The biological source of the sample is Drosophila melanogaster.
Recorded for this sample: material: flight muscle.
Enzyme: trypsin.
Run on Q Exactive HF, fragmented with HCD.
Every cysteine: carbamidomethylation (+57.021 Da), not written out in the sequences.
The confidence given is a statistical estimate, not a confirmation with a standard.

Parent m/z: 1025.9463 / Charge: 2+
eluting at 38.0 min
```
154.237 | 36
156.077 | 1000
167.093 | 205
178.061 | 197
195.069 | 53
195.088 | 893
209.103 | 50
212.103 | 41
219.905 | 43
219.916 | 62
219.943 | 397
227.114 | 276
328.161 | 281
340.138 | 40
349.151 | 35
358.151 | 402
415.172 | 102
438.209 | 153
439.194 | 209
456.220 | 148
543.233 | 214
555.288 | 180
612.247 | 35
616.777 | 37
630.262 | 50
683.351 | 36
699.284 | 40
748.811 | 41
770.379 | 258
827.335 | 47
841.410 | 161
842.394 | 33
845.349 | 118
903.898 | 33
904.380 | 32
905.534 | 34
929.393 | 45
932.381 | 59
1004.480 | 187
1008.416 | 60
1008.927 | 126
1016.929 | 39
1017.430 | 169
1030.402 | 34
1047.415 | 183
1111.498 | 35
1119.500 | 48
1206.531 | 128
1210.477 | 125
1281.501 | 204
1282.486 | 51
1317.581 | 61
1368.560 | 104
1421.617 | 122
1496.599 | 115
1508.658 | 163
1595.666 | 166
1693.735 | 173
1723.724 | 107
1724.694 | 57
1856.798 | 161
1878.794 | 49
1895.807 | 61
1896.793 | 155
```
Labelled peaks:
156.077: y1 +H
227.114: y2 +A
328.161: y3 +T
456.220: y4 +Q
555.288: y5 +V
683.351: y6 +Q
770.379: y7 +S
841.410: y8 +A
1004.480: y9 +Y
1119.500: y10 +D
1206.531: y11 +S
1421.617: y13 +SQ
1508.658: y14 +S
1693.735: y16 +GQ
1856.798: y17 +Y
195.088: b2 +GH
358.151: b3 +Y
415.172: b4 +G
543.233: b5 +Q
630.262: b6 +S
845.349: b8 +SQ
932.381: b9 +S
1047.415: b10 +D
1210.477: b11 +Y
1281.501: b12 +A
1368.560: b13 +S
1496.599: b14 +Q
748.811: b14^2
1595.666: b15 +V
1723.724: b16 +Q
1895.807: b18 +TA
209.103: y2-18
438.209: y4-18
439.194: y4-17
1317.581: y12-17
340.138: b3-18
612.247: b6-18
699.284: b7-18
827.335: b8-18
903.898: b17-18^2
904.380: b17-17^2
1878.794: b18-17
167.093: a2
1016.929: prec-18^2
1017.430: prec-17^2
349.151: YGQ internal
ID: GHYGQSSQSDYASQVQTAH - 99%
Molecular formula: C85H123N27O33
Precursor mass error: +0.2 ppm
Share of listed intensity explained: 83%
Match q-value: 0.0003
Observed mass: 2049.878 Da